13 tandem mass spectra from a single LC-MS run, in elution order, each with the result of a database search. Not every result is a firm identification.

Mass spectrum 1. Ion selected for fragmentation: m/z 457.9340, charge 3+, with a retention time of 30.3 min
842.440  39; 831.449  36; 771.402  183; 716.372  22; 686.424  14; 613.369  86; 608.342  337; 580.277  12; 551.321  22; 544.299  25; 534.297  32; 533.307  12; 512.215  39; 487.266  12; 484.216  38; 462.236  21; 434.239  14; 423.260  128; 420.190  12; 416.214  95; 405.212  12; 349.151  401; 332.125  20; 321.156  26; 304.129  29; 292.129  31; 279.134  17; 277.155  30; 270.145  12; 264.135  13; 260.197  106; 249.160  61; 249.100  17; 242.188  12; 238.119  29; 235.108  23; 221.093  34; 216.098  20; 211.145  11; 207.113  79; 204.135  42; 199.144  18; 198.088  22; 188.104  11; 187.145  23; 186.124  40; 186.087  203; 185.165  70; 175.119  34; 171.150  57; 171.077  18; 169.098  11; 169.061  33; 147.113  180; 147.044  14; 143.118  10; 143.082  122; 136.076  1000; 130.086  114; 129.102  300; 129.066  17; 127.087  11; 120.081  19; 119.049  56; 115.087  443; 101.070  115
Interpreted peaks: 147.11 y1 | 204.14 y2 | 416.21 y4 | 544.30 y5 | 831.45 y8 | 129.10 y1-H2O | 130.09 y1-NH3 | 186.12 y2-H2O | 185.17 a2
Putative peptide: IVNTISSIKPDGK
Confidence: 65%

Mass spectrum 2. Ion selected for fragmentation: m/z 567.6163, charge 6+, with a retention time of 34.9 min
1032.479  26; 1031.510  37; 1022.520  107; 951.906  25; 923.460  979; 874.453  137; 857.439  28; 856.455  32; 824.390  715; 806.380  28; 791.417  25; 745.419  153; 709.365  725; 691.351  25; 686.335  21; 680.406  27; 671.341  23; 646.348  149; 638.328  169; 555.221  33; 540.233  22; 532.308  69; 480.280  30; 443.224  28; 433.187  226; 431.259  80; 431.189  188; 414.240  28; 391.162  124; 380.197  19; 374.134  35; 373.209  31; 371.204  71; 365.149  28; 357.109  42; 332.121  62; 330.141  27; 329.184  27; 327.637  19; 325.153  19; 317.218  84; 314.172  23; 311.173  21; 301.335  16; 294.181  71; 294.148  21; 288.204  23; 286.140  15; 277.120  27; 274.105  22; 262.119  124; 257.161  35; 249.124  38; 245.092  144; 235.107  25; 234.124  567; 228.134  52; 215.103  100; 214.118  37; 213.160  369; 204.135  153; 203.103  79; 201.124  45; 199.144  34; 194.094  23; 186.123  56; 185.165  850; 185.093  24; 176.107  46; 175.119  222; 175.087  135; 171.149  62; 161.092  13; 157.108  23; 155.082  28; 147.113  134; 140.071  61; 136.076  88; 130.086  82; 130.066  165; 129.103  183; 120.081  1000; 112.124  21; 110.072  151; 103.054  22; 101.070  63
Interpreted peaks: none
Putative peptide: unknown
Some peaks fit a peptide that may have been co-isolated: NFEVNTNLGK/2 at m/z 568.29, with 147.11 y1 | 204.14 y2 | 262.12 b2 | 317.22 y3 | 391.16 b3 | 431.26 y4 | 532.31 y5 | 646.35 y6 | 745.42 y7

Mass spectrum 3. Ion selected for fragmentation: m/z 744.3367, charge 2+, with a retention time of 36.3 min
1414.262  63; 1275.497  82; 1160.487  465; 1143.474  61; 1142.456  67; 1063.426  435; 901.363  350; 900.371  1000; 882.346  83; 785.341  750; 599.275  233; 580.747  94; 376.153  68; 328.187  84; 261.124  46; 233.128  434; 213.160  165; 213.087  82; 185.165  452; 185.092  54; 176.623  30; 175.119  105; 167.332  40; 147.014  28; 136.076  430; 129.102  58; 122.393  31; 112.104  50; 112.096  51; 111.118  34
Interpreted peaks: 1160.49 y9 | 580.75 y9++ | 1275.50 y10 | 213.16 b2 | 328.19 b3 | 129.10 y1-H2O | 1143.47 y9-NH3 | 599.28 b6-NH3 | 185.17 a2
Putative peptide: VIDNSSC[Carbamidomethyl]FRM[Oxidation]DK
Confidence: 35%

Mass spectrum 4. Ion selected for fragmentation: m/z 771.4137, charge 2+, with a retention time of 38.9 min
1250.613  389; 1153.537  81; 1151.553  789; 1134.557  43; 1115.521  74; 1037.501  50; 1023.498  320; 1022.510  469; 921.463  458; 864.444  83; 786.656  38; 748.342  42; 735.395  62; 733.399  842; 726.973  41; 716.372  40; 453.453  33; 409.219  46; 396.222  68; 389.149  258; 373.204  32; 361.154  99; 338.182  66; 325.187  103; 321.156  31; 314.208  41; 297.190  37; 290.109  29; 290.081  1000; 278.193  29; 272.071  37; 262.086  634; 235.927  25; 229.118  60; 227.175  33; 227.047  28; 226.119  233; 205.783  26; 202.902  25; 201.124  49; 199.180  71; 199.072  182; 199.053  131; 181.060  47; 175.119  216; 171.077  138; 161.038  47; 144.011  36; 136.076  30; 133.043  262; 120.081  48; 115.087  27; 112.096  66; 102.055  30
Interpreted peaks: none
Putative peptide: no reliable match
Some peaks fit a peptide that may have been co-isolated: C[Carbamidomethyl]EVETGMPQVAYR/2 at m/z 770.35, with 175.12 y1 | 290.08 b2 | 338.18 y2 | 389.15 b3 | 409.22 y3 | 733.40 y6 | 864.44 y7 | 921.46 y8 | 1022.51 y9 | 1151.55 y10 | 1250.61 y11

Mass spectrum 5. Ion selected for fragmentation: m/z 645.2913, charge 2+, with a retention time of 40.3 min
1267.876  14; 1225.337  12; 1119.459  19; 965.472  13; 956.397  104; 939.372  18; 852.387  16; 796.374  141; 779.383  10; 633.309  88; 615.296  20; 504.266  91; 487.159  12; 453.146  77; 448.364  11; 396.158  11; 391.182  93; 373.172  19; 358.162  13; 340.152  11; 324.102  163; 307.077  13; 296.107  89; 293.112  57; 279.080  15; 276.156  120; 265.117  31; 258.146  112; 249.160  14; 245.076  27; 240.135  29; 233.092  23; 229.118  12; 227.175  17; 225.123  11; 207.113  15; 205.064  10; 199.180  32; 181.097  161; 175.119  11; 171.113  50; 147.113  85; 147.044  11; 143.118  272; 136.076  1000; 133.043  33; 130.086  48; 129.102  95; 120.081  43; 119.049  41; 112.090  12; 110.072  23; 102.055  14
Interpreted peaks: none
Putative peptide: no confident match

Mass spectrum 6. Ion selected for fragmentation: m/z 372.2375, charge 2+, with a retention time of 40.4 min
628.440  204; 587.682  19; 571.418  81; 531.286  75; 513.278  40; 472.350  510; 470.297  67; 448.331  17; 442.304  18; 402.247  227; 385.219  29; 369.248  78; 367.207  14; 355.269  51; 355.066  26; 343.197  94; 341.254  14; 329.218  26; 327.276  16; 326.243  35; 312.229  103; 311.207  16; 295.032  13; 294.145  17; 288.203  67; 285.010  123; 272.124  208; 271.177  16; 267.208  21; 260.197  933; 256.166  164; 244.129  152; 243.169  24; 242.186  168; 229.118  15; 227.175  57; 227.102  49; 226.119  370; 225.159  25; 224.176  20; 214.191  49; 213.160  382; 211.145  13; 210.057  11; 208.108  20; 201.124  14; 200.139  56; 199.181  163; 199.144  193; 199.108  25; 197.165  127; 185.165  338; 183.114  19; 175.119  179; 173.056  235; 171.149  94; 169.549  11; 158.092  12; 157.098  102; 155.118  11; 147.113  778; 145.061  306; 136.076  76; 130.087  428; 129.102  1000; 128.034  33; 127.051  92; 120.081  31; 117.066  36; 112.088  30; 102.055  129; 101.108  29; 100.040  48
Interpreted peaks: none
Putative peptide: unknown

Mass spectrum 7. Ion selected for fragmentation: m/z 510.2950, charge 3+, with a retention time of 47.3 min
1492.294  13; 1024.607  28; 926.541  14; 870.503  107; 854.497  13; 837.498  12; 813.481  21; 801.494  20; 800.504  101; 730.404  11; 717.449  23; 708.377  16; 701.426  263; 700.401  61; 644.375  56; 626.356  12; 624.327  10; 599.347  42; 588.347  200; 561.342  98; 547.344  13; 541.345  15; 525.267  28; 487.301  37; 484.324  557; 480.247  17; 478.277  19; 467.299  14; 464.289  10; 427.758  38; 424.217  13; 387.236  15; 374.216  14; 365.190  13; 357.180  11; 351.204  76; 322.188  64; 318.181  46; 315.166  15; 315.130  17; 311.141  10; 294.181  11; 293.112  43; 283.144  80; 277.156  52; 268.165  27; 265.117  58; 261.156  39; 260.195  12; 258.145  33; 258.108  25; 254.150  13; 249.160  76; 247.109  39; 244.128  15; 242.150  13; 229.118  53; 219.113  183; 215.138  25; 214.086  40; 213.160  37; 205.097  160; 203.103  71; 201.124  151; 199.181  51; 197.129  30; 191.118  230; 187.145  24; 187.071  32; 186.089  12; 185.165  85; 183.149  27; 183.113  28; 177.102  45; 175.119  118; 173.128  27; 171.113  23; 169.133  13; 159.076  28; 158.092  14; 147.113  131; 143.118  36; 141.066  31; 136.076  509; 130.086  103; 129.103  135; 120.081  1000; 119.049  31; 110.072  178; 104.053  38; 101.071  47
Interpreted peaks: 147.11 y1 | 260.20 y2 | 547.34 y5 | 717.45 y7 | 854.50 y8 | 427.76 y8++ | 1024.61 y10 | 229.12 b2 | 129.10 y1-H2O | 130.09 y1-NH3 | 201.12 a2 | 110.07 immonium H | 136.08 immonium Y
Putative peptide: VEYIVAHGIVSTLK
Confidence: 70%
Apparently also in the isolation window: AFVLTLQAR/2 at m/z 509.81, with 175.12 y1 | 219.11 b2 | 318.18 b3 | 374.22 y3 | 487.30 y4 | 588.35 y5 | 701.43 y6

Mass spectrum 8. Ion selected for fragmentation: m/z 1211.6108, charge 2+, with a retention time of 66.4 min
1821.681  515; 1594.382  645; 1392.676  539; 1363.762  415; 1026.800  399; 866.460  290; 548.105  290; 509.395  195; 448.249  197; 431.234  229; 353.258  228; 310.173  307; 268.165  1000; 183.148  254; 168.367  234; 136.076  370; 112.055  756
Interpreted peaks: 310.17 y2 | 866.46 y8 | 1392.68 y13 | 431.23 b4 | 268.17 int(PIG) | 136.08 immonium Y
Putative peptide: YPIGIIDSGNPLSNDVSLADAYK
Confidence: 60%

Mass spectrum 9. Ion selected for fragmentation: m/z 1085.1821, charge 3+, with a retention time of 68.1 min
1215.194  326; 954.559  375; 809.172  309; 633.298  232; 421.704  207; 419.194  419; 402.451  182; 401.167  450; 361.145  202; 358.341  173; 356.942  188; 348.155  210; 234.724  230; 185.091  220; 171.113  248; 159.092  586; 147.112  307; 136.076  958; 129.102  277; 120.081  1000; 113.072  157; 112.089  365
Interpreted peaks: none
Putative peptide: unknown

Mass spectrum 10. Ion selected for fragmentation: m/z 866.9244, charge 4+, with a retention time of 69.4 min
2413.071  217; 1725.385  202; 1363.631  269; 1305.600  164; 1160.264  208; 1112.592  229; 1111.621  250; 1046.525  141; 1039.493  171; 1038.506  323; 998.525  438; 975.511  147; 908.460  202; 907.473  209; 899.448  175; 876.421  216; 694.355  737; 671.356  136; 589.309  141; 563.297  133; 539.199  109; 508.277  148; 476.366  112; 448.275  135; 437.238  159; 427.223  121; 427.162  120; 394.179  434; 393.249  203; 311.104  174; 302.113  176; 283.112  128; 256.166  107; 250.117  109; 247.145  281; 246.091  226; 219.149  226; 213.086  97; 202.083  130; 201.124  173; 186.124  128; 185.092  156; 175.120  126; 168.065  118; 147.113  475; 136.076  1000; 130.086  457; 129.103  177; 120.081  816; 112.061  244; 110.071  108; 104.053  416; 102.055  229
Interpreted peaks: 147.11 y1 | 589.31 y5 | 876.42 y8 | 1046.53 y10 | 1305.60 y13 | 899.45 b8 | 998.53 b9 | 1111.62 b10 | 907.47 b16++ | 129.10 y1-H2O | 130.09 y1-NH3 | 201.12 a2 | 246.09 int(GMG) | 437.24 int(PPLE) | 102.06 immonium E | 104.05 immonium M | 110.07 immonium H | 120.08 immonium F
Putative peptide: DIPHPPLEVLITTEEETGMGGAMAVTGEHFSAK
Confidence: 90%
Apparently also in the isolation window: VFM[Oxidation]YNNVEASNNYMNVWDFVK/3 at m/z 867.39, with 247.15 b2 | 393.25 y3 | 394.18 b3 | 508.28 y4 | 694.36 y5 | 1038.51 y8

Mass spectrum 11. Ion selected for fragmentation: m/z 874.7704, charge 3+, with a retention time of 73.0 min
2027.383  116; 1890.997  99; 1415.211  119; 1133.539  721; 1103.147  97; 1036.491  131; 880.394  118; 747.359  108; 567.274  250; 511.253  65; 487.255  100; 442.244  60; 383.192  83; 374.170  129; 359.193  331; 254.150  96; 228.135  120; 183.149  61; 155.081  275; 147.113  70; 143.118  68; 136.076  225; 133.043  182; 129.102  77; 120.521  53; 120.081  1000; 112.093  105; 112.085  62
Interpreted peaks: 147.11 y1 | 359.19 y3 | 880.39 y7 | 1036.49 y9 | 1133.54 y10 | 567.27 y10++ | 228.14 b3 | 129.10 y1-H2O | 155.08 int(PG) | 254.15 int(PGV) | 374.17 int(PFE) | 383.19 int(PGVE) | 487.26 int(PFEI) | 511.25 int(PGVEQ) | 120.08 immonium F | 133.04 immonium C(cam) | 136.08 immonium Y
Putative peptide: GAVC[Carbamidomethyl]PFEIGAGIGLFPGVEQTYPDK
Confidence: 90%

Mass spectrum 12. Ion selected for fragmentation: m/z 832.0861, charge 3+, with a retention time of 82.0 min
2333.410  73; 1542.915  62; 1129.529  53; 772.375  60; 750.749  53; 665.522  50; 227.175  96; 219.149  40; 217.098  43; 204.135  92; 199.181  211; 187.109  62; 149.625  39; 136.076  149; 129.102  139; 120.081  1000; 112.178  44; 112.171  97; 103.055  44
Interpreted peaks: 204.14 y2 | 227.18 b2 | 772.38 b7 | 187.11 y2-NH3 | 199.18 a2 | 120.08 immonium F | 136.08 immonium Y
Putative peptide: IIEETADIFSFVFYQTGTDIKG
Confidence: 60%

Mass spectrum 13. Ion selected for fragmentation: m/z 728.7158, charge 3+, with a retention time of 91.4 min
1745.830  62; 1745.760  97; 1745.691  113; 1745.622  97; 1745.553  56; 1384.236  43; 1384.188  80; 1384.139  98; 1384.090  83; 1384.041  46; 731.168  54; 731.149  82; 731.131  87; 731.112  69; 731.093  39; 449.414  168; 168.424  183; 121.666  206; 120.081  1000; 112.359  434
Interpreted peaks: none
Putative peptide: unknown

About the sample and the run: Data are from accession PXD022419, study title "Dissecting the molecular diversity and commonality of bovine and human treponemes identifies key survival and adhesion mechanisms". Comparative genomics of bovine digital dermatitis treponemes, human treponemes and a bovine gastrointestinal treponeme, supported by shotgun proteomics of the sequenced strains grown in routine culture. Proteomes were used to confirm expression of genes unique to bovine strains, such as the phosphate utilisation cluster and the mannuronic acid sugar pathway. Sample details: organism: Treponema pedis; material: cell pellet. Protein digestion was performed with trypsin. Mass spectrometer: Q Exactive.